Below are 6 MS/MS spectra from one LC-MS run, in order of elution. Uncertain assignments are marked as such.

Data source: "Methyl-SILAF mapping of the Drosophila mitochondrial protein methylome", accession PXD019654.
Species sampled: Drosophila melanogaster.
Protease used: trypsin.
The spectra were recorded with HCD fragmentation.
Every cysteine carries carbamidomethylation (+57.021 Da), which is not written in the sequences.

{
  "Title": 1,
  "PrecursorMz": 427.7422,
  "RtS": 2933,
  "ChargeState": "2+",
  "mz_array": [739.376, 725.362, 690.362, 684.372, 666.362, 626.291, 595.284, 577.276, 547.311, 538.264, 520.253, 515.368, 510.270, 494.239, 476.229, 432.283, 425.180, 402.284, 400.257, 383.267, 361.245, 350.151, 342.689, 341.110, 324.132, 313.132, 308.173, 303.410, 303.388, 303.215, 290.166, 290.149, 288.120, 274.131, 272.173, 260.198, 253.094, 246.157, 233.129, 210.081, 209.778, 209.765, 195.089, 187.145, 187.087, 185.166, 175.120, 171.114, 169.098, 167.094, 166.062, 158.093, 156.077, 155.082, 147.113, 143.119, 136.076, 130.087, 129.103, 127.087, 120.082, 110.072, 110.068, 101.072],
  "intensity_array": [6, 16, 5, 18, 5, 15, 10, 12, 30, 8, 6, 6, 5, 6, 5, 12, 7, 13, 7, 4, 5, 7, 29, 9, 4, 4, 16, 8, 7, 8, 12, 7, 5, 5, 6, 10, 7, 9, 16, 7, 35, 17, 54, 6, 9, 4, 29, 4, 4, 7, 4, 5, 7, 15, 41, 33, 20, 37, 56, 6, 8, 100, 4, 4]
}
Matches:
1. KYMATIK (about even, 60%)
Peak annotations:
129.103: y1-H2O
147.113: y1
130.087: y1-NH3
136.076: immonium Y
432.283: y4
577.276: b5-H2O
260.198: y2
595.284: b5
494.239: b4
690.362: b6-H2O
476.229: b4-H2O
361.245: y3

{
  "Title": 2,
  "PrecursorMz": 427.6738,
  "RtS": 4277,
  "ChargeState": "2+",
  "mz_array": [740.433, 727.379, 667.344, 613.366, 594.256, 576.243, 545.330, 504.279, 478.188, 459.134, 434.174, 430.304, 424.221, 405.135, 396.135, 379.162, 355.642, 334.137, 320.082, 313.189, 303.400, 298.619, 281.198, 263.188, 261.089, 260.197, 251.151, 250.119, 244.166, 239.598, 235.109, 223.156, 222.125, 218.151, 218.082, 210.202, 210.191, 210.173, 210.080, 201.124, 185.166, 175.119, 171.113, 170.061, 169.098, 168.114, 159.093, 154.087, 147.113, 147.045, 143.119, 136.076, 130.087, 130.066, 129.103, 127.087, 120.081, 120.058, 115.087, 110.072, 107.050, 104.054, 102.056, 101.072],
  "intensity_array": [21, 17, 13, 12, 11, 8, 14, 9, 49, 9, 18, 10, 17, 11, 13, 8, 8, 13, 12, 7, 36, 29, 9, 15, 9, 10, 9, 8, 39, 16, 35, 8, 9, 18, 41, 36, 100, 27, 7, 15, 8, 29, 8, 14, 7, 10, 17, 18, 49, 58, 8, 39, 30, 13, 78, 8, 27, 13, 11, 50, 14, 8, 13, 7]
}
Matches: no peptide assigned

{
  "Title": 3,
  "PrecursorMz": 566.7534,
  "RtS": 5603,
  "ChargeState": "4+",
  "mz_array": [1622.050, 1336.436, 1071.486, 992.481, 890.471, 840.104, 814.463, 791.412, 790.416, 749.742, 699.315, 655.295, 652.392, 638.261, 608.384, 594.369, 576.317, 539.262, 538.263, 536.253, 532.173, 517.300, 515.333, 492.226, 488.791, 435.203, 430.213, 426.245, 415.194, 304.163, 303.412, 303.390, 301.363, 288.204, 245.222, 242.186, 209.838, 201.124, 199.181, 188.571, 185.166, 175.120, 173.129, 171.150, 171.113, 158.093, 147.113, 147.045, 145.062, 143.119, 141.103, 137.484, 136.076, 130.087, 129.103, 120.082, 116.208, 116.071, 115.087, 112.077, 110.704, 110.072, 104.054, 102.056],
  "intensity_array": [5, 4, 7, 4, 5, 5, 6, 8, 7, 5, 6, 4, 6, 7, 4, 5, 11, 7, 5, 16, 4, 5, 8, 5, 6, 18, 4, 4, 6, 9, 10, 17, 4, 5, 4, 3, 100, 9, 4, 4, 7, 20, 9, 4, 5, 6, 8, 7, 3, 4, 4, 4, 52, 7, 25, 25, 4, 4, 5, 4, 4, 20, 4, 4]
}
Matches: none found

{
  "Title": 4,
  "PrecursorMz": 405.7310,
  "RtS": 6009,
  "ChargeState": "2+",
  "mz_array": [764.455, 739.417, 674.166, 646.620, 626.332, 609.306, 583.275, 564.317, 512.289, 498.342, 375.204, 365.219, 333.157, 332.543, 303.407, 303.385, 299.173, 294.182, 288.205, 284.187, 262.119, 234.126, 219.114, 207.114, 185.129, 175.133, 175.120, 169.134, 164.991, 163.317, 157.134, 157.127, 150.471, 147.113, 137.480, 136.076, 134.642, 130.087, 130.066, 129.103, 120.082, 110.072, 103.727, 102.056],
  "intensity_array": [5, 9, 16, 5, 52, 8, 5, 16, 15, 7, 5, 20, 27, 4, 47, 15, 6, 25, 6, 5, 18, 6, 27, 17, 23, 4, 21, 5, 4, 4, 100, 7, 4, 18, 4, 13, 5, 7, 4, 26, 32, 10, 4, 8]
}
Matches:
1. ALNHSLR (more likely than not, 75%)
Peak annotations:
157.134: a2
185.129: b2
175.120: y1
110.072: immonium H
288.205: y2
299.173: b3

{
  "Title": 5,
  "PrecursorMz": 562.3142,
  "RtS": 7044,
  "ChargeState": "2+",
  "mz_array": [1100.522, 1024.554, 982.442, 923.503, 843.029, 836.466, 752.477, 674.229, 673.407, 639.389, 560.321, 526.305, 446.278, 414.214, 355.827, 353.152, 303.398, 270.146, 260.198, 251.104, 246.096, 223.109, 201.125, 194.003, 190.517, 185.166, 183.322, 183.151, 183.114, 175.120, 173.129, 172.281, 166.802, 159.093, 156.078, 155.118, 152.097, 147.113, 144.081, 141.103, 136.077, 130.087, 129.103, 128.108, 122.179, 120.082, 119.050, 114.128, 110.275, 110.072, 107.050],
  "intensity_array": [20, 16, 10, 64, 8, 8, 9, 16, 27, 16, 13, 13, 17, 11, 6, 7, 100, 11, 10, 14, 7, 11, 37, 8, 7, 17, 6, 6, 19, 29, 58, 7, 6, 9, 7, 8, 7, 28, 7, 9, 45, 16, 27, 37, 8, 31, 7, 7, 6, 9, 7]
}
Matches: no reliable match

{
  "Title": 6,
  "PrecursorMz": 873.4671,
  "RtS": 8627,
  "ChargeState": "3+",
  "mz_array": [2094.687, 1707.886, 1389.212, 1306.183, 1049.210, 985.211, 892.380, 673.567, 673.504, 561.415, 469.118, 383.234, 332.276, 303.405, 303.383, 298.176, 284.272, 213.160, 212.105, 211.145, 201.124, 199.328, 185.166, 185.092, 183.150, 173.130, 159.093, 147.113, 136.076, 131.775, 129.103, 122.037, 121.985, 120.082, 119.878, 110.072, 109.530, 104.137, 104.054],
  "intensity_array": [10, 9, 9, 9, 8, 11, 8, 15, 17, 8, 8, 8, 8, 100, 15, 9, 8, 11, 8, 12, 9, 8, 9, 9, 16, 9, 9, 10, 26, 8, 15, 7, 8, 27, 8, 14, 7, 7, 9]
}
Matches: no confident match